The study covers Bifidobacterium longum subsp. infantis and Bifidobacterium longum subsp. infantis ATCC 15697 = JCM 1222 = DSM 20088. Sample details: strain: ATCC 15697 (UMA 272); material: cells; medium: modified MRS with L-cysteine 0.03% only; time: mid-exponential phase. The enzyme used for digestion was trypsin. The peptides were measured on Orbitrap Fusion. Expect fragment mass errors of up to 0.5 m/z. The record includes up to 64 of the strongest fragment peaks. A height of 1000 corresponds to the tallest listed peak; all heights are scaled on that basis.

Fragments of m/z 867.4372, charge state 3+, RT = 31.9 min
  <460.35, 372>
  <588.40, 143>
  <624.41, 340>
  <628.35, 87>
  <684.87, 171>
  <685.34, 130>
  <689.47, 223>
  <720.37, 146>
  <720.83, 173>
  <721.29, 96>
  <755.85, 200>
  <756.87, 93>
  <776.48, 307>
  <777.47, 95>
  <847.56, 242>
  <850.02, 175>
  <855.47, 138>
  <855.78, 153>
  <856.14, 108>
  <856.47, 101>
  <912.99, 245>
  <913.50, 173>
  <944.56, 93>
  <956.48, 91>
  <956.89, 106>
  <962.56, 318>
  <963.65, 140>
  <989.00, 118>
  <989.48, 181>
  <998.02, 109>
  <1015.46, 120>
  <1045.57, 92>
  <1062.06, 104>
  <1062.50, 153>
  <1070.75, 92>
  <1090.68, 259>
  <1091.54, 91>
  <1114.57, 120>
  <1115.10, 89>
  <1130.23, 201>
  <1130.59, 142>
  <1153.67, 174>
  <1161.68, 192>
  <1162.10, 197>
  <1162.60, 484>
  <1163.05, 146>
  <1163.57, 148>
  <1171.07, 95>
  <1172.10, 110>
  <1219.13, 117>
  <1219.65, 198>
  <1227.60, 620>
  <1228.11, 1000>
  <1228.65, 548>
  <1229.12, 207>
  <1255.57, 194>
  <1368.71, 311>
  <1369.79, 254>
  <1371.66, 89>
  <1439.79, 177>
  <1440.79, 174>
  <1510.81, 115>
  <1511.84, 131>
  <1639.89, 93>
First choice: QITPAISQDDDALAAQDASTQSLIK
Estimated confidence: high, 99%
PTMs: none
Chemical formula: C109H182N30O43
Monoisotopic mass: 2599.2977 Da
Cleavages seen: 15 of 24
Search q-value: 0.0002
Protein match: Glucose-6-phosphate isomerase (pgi, Q8G7I6)
Protein positions: 534-558
Observed mass: 2599.290 Da
Fragment assignments:
  <460.35, 372> <y4>
  <588.40, 143> <y5>
  <624.41, 340> <b6>
  <628.35, 87> <b12^2+>
  <684.87, 171> <b13^2+>
  <685.34, 130> <?>
  <689.47, 223> <y6>
  <720.37, 146> <b14^2+>
  <720.83, 173> <?>
  <721.29, 96> <?>
  <755.85, 200> <b15^2+>
  <756.87, 93> <?>
  <776.48, 307> <y7>
  <777.47, 95> <y7 13C>
  <847.56, 242> <y8>
  <850.02, 175> <?>
  <855.47, 138> <?>
  <855.78, 153> <?>
  <856.14, 108> <?>
  <856.47, 101> <?>
  <912.99, 245> <b18^2+>
  <913.50, 173> <?>
  <944.56, 93> <y9-18>
  <956.48, 91> <b19^2+>
  <956.89, 106> <?>
  <962.56, 318> <y9>
  <963.65, 140> <y9 13C>
  <989.00, 118> <y19^2+>
  <989.48, 181> <?>
  <998.02, 109> <b20-18^2+>
  <1015.46, 120> <?>
  <1045.57, 92> <y20^2+>
  <1062.06, 104> <b21-18^2+>
  <1062.50, 153> <?>
  <1070.75, 92> <?>
  <1090.68, 259> <y10>
  <1091.54, 91> <y10 13C>
  <1114.57, 120> <b22^2+>
  <1115.10, 89> <?>
  <1130.23, 201> <?>
  <1130.59, 142> <?>
  <1153.67, 174> <?>
  <1161.68, 192> <y11>
  <1162.10, 197> <b23-18^2+>
  <1162.60, 484> <?>
  <1163.05, 146> <?>
  <1163.57, 148> <?>
  <1171.07, 95> <b23^2+>
  <1172.10, 110> <?>
  <1219.13, 117> <?>
  <1219.65, 198> <?>
  <1227.60, 620> <b24^2+>
  <1228.11, 1000> <?>
  <1228.65, 548> <?>
  <1229.12, 207> <?>
  <1255.57, 194> <b12>
  <1368.71, 311> <b13>
  <1369.79, 254> <b13 13C>
  <1371.66, 89> <?>
  <1439.79, 177> <b14>
  <1440.79, 174> <b14 13C>
  <1510.81, 115> <b15>
  <1511.84, 131> <b15 13C>
  <1639.89, 93> <?>